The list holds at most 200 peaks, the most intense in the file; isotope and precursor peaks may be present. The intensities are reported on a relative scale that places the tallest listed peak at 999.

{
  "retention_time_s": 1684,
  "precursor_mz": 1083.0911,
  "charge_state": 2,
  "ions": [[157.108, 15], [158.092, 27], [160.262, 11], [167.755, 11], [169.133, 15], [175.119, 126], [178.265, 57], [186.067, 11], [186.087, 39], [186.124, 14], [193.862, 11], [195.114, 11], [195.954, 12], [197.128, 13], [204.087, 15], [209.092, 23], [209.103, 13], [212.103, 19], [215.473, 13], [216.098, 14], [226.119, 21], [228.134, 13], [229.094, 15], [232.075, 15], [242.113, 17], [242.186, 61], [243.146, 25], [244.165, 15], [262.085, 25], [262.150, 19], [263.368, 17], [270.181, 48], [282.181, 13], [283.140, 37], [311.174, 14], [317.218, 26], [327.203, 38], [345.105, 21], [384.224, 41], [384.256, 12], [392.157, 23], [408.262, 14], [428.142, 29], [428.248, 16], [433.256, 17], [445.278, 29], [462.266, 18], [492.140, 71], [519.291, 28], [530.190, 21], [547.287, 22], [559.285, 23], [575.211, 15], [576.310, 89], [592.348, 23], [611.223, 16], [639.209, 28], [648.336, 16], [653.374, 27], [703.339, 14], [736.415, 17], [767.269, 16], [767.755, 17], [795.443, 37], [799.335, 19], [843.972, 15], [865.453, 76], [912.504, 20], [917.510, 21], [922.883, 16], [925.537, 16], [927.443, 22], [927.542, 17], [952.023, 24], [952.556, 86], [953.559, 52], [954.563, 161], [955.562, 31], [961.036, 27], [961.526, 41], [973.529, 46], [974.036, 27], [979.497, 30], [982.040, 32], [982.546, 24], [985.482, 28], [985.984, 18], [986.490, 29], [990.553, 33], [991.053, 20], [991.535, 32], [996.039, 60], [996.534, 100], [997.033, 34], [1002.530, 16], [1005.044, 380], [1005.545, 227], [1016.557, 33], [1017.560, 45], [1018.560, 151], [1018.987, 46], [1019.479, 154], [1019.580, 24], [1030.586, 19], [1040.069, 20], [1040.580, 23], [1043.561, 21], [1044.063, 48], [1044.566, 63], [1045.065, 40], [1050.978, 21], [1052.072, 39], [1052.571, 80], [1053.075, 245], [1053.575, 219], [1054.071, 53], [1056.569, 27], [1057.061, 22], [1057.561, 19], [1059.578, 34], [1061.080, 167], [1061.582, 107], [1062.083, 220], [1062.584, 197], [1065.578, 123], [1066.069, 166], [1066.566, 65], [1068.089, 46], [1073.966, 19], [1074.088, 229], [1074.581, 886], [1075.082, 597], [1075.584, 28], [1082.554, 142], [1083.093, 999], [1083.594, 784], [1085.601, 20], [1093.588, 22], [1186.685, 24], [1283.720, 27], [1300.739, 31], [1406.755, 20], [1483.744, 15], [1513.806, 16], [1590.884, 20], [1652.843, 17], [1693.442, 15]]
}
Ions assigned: 157.108 y1-H2O+; 158.092 a2+; 175.119 y1+; 186.087 b2+; 262.150 y2+; 283.140 b3+; 462.266 y4+; 559.285 y5-NH3+; 576.310 y5+; 736.415 b7+; 795.443 b14++; 843.972 y14++; 865.453 b8+; 917.510 y8+; 979.497 b9+; 982.040 y17-NH3++; 982.546 y17-NH3++ isotope; 990.553 y17++; 991.053 y17++ isotope; 996.039 b18++; 996.534 b18++ isotope; 997.033 b18++ 2nd isotope; 1017.560 y18-NH3++; 1030.586 y9+; 1074.088 precursor-H2O++; 1074.581 precursor-NH3++; 1075.082 precursor-NH3++ isotope; 1075.584 precursor-NH3++ 2nd isotope; 1083.093 precursor++; 1083.594 precursor++ isotope; 1186.685 y10+; 1283.720 y11-NH3+; 1300.739 y11+; 1513.806 y13-NH3+
Proposed peptides:
1) NAPPVRTENRLIVENLSSR (0.99)
Modified residues: none
Molecular formula: C91H157N31O30
Precursor error: -1.7 ppm
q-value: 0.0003

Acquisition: The sample originates from Homo sapiens. Experimental condition: strain: HEK293T expressing RUNX1-Clu-Myc; genotype: overexpression of RUNX1-Clu-Myc; treatment: MG132 then Lanatoside C; dose: MG132 5 µM; time: MG132 1 h, then Lanatoside C 6 h. Protein cleavage by trypsin. Fragmentation: HCD; instrument: Orbitrap Fusion Lumos.